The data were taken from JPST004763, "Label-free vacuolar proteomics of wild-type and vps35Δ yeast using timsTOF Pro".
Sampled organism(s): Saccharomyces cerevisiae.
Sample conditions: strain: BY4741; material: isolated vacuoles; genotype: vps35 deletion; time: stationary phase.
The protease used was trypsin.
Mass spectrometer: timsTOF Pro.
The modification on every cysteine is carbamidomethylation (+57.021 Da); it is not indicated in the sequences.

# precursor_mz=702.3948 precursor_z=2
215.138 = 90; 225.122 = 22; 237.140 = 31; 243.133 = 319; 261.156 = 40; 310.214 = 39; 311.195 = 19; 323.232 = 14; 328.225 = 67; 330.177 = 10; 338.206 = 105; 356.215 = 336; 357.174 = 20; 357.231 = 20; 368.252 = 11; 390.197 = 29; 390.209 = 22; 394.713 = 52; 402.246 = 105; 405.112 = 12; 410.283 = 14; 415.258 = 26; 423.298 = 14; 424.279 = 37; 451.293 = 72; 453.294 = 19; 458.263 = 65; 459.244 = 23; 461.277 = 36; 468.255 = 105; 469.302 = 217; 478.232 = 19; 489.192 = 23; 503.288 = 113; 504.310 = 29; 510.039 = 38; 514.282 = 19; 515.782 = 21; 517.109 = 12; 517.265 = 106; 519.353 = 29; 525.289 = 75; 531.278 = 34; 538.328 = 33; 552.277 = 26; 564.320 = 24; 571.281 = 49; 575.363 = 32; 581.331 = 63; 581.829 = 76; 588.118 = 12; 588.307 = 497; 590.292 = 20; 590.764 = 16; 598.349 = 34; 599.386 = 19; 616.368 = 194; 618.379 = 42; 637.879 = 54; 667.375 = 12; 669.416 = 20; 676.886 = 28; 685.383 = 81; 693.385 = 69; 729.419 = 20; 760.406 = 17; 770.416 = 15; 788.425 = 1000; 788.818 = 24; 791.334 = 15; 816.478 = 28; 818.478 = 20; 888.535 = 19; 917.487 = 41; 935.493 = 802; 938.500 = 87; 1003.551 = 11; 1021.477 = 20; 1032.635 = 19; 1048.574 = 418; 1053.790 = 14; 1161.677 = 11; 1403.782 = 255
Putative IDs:
- ELILFSLADNIR - 99%
Chemical formula: C64H106N16O19
Monoisotopic mass: 1402.7820 Da
Error: -5.0 ppm
Bonds covered: 8 of 11
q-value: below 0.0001
Protein: DNA topoisomerase 2 (TOP2, P06786)
Residues: 679-690
Fragment assignments:
- a2, 215.138
- b2-H2O, 225.122
- b2, 243.133
- a3, 328.225
- b3-H2O, 338.206
- b3, 356.215
- y7++, 394.713
- y3, 402.246
- b4-H2O, 451.293
- y8-H2O++, 459.244
- internal ILFS, 461.277
- y8++, 468.255
- b4, 469.302
- y9-H2O++, 515.782
- y4, 517.265
- y5-NH3, 571.281
- y10++, 581.331
- y10++ isotope, 581.829
- y5, 588.307
- b5-H2O, 598.349
- b5, 616.368
- y11++, 637.879
- b6-H2O, 685.383
- prec-H2O++, 693.385
- y7-H2O, 770.416
- y7, 788.425
- b7, 816.478
- y8-H2O, 917.487
- y8, 935.493
- y9, 1048.574
- y10, 1161.677
- prec, 1403.782